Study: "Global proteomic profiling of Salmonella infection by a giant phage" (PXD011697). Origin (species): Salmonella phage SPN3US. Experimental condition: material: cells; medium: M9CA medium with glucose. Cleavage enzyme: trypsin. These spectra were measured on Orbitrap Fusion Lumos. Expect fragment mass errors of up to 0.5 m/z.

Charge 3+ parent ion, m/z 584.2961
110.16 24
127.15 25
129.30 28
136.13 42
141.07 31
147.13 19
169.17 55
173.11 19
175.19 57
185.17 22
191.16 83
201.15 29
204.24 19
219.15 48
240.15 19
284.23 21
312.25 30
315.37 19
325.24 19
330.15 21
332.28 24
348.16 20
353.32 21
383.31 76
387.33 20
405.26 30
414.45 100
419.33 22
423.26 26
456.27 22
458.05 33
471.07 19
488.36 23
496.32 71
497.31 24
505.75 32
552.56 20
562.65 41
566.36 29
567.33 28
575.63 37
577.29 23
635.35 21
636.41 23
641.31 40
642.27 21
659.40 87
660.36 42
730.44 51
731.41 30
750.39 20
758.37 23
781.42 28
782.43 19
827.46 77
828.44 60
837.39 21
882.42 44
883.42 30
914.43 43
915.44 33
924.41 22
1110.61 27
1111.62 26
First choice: M(+15.99)APSHTPVSPAYLAHR (prob. 0.99)
PTMs: oxidation on M1; Formula: C77H119N23O22S; Error: +2.5 ppm; Matched intensity: 51%; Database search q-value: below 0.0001; From protein: YomR (SPN3US_0168, G5DER1); Position in protein: 1248-1263; Protein's organism: Salmonella phage; Observed mass: 1749.866 Da
Fragment assignments:
110.16 24 immonium H
127.15 25 ?
129.30 28 ?
136.13 42 immonium Y
141.07 31 ?
147.13 19 ?
169.17 55 ?
173.11 19 ?
175.19 57 y1
185.17 22 ?
191.16 83 a2
201.15 29 b2-H2O
204.24 19 ?
219.15 48 b2
240.15 19 ?
284.23 21 ?
312.25 30 y2
315.37 19 ?
325.24 19 ?
330.15 21 ?
332.28 24 ?
348.16 20 ?
353.32 21 ?
383.31 76 y3
387.33 20 ?
405.26 30 ?
414.45 100 y7++
419.33 22 b8++
423.26 26 ?
456.27 22 ?
458.05 33 y8++
471.07 19 ?
488.36 23 ?
496.32 71 y4
497.31 24 y4 13C
505.75 32 ?
552.56 20 ?
562.65 41 ?
566.36 29 ?
567.33 28 ?
575.63 37 ?
577.29 23 ?
635.35 21 ?
636.41 23 ?
641.31 40 b6
642.27 21 b6 13C
659.40 87 y5
660.36 42 y5 13C
730.44 51 y6
731.41 30 y6 13C
750.39 20 ?
758.37 23 ?
781.42 28 ?
782.43 19 ?
827.46 77 y7
828.44 60 ?
837.39 21 b8
882.42 44 ?
883.42 30 ?
914.43 43 y8
915.44 33 ?
924.41 22 b9
1110.61 27 y10
1111.62 26 ?